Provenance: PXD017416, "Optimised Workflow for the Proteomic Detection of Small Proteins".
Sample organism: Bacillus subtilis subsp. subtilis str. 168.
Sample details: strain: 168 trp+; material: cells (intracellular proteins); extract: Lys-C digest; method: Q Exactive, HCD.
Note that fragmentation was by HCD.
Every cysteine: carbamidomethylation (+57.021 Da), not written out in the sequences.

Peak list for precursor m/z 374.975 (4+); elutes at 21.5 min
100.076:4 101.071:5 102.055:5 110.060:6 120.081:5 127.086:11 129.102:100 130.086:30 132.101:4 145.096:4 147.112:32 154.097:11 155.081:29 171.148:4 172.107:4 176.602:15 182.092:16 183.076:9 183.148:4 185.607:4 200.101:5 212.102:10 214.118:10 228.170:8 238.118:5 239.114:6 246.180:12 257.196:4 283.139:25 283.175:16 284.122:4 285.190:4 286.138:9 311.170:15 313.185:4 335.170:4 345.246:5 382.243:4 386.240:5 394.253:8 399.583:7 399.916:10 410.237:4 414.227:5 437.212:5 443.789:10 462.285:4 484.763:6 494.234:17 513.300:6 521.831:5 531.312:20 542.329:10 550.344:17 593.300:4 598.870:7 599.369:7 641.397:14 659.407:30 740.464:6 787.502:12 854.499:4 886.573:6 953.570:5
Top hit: QATPGGVVKKGEVVK 99%
Explained intensity: 79%
Cleavages seen: 11 of 14
From protein: Large ribosomal subunit protein uL14 (rplN, P12875)
Location: 45-59
Neutral mass: 1495.871 Da
Fragment ions:
100.076 4 none
101.071 5 a1
102.055 5 E immonium
110.060 6 none
120.081 5 none
127.086 11 int(PG-CO)
129.102 100 y1-H2O
130.086 30 y1-NH3
132.101 4 none
145.096 4 none
147.112 32 y1
154.097 11 none
155.081 29 int(PG)
171.148 4 none
172.107 4 a2
176.602 15 none
182.092 16 b2-H2O
183.076 9 b2-NH3
183.148 4 none
185.607 4 none
200.101 5 b2
212.102 10 int(PGG)
214.118 10 int(GGV)
228.170 8 y2-H2O
238.118 5 none
239.114 6 none
246.180 12 y2
257.196 4 int(KK)
283.139 25 b3-H2O
283.175 16 none
284.122 4 b3-NH3
285.190 4 none
286.138 9 int(GEV)
311.170 15 int(PGGV)
313.185 4 int(GGVV)
335.170 4 none
345.246 5 y3
382.243 4 none
386.240 5 none
394.253 8 y7^2
399.583 7 y12^3
399.916 10 y12^3+i
410.237 4 int(PGGVV)
414.227 5 none
437.212 5 b5-H2O
443.789 10 y8^2
462.285 4 none
484.763 6 none
494.234 17 b6-H2O
513.300 6 y5-H2O
521.831 5 y10^2
531.312 20 y5
542.329 10 none
550.344 17 y11^2
593.300 4 b7-H2O
598.870 7 y12^2
599.369 7 y12^2+i
641.397 14 y6-H2O
659.407 30 y6
740.464 6 none
787.502 12 y7
854.499 4 none
886.573 6 y8
953.570 5 none